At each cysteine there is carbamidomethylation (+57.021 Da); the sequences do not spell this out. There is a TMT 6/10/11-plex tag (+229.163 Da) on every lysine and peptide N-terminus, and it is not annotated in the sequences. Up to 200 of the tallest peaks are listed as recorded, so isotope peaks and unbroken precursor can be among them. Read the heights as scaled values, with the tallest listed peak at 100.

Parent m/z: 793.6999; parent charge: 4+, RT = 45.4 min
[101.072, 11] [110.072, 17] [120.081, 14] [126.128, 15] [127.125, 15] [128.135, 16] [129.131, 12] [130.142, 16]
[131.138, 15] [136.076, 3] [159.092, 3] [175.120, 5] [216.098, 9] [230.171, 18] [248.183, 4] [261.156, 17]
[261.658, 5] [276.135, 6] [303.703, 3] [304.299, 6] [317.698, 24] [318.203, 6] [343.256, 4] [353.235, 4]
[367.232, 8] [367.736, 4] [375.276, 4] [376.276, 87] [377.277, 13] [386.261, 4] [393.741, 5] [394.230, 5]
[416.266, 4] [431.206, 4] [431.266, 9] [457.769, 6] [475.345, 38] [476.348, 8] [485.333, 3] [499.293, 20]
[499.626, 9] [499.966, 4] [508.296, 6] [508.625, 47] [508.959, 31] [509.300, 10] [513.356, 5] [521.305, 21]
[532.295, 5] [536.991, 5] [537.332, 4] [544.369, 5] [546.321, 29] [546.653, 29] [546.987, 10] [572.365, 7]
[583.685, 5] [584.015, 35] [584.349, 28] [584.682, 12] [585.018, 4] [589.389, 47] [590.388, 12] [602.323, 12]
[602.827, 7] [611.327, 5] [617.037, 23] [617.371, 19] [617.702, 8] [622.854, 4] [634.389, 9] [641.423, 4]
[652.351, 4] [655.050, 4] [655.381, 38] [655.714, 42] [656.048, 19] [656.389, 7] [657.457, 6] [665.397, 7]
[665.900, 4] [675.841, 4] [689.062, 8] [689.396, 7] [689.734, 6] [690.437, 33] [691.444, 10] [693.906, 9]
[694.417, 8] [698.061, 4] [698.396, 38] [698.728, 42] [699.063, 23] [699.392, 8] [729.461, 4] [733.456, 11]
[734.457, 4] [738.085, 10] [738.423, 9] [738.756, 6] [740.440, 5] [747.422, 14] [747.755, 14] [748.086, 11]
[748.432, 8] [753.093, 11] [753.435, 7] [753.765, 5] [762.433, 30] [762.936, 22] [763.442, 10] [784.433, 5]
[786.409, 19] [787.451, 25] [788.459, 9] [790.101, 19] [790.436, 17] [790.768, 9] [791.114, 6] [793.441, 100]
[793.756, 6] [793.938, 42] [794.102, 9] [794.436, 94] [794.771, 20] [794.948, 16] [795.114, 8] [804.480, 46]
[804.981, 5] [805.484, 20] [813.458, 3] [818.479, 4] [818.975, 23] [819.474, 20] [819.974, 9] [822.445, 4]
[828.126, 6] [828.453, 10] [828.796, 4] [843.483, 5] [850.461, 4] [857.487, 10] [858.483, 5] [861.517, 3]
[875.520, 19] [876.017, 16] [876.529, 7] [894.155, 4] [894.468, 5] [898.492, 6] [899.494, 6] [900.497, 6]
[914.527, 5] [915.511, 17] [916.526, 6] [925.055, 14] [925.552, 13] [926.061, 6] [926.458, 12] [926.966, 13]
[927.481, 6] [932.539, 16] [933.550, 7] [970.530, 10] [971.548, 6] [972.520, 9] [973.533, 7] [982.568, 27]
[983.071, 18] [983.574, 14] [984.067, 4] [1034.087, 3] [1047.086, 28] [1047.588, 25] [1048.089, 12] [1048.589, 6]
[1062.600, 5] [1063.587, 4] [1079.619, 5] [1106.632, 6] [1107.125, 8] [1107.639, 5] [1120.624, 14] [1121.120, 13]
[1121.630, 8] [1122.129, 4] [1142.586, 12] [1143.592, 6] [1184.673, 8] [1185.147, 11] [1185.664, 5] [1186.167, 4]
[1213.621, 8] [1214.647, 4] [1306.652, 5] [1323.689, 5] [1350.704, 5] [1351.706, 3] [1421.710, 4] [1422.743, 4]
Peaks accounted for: 376.276 is y1 | 475.345 is y2 | 589.389 is y3 | 690.437 is y4 | 804.480 is y5 | 932.539 is y6 | 1079.619 is y7 | 1323.689 is y9 | 1422.743 is y10 | 343.256 is b1 | 513.356 is b3 | 641.423 is b4 | 857.487 is b6 | 972.520 is b7 | 665.397 is b8^2 | 693.906 is b9^2 | 762.433 is b10^2 | 508.625 is b10^3 | 818.975 is b11^2 | 546.321 is b11^3 | 875.520 is b12^2 | 584.015 is b12^3 | 925.055 is b13^2 | 617.037 is b13^3 | 982.568 is b14^2 | 655.381 is b14^3 | 1047.086 is b15^2 | 698.396 is b15^3 | 1120.624 is b16^2 | 747.422 is b16^3 | 790.101 is b17^3 | 828.126 is b18^3 | 572.365 is y3-NH3 | 787.451 is y5-NH3 | 393.741 is y5-H2O^2 | 394.230 is y5-NH3^2 | 914.527 is y6-H2O | 915.511 is y6-NH3 | 457.769 is y6-H2O^2 | 1306.652 is y9-NH3 | 216.098 is int(NT) | 276.135 is int(FQ) | 101.072 is immonium Q | 110.072 is immonium H | 120.081 is immonium F | 230.171 is tag ion | 126.128 is tag reporter | 127.125 is tag reporter | 128.135 is tag reporter | 129.131 is tag reporter | 130.142 is tag reporter | 131.138 is tag reporter | 377.277 is y1 isotope | 476.348 is y2 isotope | 508.959 is b10^3 isotope | 546.653 is b11^3 isotope | 546.987 is b11^3 2nd isotope | 584.349 is b12^3 isotope | 584.682 is b12^3 2nd isotope | 585.018 is b12^3 3rd isotope | 590.388 is y3 isotope | 617.371 is b13^3 isotope | 617.702 is b13^3 2nd isotope | 655.714 is b14^3 isotope | 656.048 is b14^3 2nd isotope | 665.900 is b8^2 isotope | 691.444 is y4 isotope | 698.728 is b15^3 isotope | 699.063 is b15^3 2nd isotope | 699.392 is b15^3 3rd isotope | 747.755 is b16^3 isotope | 748.086 is b16^3 2nd isotope | 762.936 is b10^2 isotope | 763.442 is b10^2 2nd isotope | 788.459 is y5-NH3 isotope | 790.436 is b17^3 isotope | 790.768 is b17^3 2nd isotope | 805.484 is y5 isotope | 819.474 is b11^2 isotope | 819.974 is b11^2 2nd isotope | 858.483 is b6 isotope | 876.017 is b12^2 isotope | 925.552 is b13^2 isotope | 926.061 is b13^2 2nd isotope | 933.550 is y6 isotope | 983.071 is b14^2 isotope | 983.574 is b14^2 2nd isotope | 984.067 is b14^2 3rd isotope | 1047.588 is b15^2 isotope | 1048.089 is b15^2 2nd isotope | 1048.589 is b15^2 3rd isotope | 1121.120 is b16^2 isotope | 1121.630 is b16^2 2nd isotope | 1122.129 is b16^2 3rd isotope
Call: LGIQTDDKGHILVDEFQNTNVK, probability 0.99
Elemental formula: C132[13C]12H234N33[15N]3O43
Mass error: +5.1 ppm
Cleavages seen: 19 of 21
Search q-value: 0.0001
Taxon: Rattus norvegicus
Observed mass: 3170.770 Da
Stretches of unproven order: G2-I3, T5-D6

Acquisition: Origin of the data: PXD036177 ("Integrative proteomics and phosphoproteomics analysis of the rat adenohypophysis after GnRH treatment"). This sample is of Rattus norvegicus origin. The sample: material: adenohypophysis; multiplexed conditions: negative control and GnRH (gonadorelin) treated. The proteins underwent trypsin digestion. Fragmentation was carried out by HCD, with Q Exactive HF as the instrument.